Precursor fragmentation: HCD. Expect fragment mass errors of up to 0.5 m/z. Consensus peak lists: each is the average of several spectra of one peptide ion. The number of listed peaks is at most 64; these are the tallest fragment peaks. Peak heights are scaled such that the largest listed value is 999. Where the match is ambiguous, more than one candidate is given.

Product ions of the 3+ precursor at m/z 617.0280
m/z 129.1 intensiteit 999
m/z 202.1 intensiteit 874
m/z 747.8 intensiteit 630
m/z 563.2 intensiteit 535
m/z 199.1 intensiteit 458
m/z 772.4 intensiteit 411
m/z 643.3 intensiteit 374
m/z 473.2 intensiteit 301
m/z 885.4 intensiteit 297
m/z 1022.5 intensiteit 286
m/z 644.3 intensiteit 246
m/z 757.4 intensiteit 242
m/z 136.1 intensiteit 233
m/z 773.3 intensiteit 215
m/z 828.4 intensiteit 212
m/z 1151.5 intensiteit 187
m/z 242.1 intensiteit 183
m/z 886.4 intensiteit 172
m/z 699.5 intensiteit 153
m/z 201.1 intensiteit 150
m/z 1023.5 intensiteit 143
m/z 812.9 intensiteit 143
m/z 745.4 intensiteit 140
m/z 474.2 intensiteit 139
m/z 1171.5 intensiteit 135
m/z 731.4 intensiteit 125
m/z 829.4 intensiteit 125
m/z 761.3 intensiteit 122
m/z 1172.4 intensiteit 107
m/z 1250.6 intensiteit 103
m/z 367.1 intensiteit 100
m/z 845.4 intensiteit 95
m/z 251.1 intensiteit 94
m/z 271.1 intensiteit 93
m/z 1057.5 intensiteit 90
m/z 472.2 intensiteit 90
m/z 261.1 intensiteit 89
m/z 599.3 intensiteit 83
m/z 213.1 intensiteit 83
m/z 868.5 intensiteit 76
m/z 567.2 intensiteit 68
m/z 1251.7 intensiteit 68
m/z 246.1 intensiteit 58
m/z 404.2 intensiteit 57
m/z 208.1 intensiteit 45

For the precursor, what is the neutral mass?
First m/z − 1.00728, then × 3: 1848.062 Da.

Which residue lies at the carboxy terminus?
R (arginine).

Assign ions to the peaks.
a(2) = 199.1; y(4) = 473.2; y(10)-18^2 = 567.2; b(5) = 599.3; y(6) = 643.3; y(12)^2 = 699.5; y(13)^2 = 747.8; y(7) = 772.4; y(7) iso1 = 773.3; y(8) = 885.4; y(8) iso1 = 886.4; y(9) = 1022.5; y(9) iso1 = 1023.5; y(10) = 1151.5; y(11) = 1250.6; y(11) iso1 = 1251.7

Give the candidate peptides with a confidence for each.
1. IIKPFVEHLEGIGLQR, probability 99%

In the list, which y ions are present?
y4, y6, y7, y8, y9, y10, y11, y12 and y13.